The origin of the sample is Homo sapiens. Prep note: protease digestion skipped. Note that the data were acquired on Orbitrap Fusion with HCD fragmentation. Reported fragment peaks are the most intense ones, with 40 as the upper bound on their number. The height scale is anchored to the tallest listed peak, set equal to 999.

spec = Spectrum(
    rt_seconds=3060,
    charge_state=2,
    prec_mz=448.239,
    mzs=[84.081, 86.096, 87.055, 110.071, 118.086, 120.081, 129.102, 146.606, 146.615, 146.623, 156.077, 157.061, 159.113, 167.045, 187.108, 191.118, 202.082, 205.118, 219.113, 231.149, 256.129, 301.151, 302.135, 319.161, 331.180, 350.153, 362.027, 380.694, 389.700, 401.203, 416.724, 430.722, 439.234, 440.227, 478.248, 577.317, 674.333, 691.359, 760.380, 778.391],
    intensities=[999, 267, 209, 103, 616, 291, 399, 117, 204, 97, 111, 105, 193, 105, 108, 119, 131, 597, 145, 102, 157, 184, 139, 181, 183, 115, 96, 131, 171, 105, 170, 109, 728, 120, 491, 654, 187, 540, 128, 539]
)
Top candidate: KMAFVNSV
Reliability: 99%
Competing matches: none close
Modifications: none; Formula: C40H66N10O11S; Monoisotopic mass: 894.4633 Da; Matched intensity: 76%; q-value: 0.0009; Protein match: Elongin-A (ELOA, Q14241); Precursor neutral mass: 894.463 Da; Order taken from the database: K1-A3
Interpreted peaks:
mz,ion
84.08,immonium K-NH3
439.23,parent-H2O 2+
577.32,b(5)
118.09,y(1)
205.12,y(2)
691.36,b(6)
778.39,b(7)
478.25,b(4)
120.08,immonium F
87.06,immonium N
674.33,b(6)-NH3
301.15,y(3)-H2O
331.18,b(3)
319.16,y(3)
389.70,b(7) 2+
219.11,int. AF
302.14,y(3)-NH3
380.69,b(7)-H2O 2+
202.08,int. NS
760.38,b(7)-H2O
191.12,int. AF-CO
350.15,int. MAF
187.11,y(2)-H2O
401.20,y(4)-NH3